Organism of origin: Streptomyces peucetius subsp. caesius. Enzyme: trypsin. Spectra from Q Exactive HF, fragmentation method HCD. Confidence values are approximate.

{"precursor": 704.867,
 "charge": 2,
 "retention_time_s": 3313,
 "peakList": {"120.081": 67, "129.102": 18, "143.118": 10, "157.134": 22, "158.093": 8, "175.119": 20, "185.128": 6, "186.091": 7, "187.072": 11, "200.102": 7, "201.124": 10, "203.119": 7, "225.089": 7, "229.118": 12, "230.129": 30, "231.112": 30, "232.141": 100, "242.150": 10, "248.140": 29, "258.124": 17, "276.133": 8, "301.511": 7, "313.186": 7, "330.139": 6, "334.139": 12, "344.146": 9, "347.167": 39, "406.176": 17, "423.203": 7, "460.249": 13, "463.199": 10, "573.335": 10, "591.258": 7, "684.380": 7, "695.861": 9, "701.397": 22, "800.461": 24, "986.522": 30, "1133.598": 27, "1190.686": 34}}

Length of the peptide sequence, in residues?
The peptide has 12 residues.

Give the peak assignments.
y1 = 175.119, y2 = 232.141, y3 = 347.167, y4 = 460.249, y5 = 573.335, y6 = 701.397, y7 = 800.461, y9 = 986.522, y10 = 1133.598, b2 = 276.133, b3 = 423.203, y1-NH3 = 158.093, y3-NH3 = 330.139, b2-H2O = 258.124, b3-NH3 = 406.176, b4-NH3 = 463.199, b5-H2O = 591.258, a2 = 248.140, precursor-H2O^2 = 695.861, internal-GE = 187.072, internal-EV-CO = 201.124, internal-EV = 229.118, internal-QL = 242.150, internal-FGE = 334.139, Imm-F = 120.081

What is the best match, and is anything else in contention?
QFFGEVQLLN(deam)GR [almost certain]

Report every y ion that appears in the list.
y1, y2, y3, y4, y5, y6, y7, y9 and y10.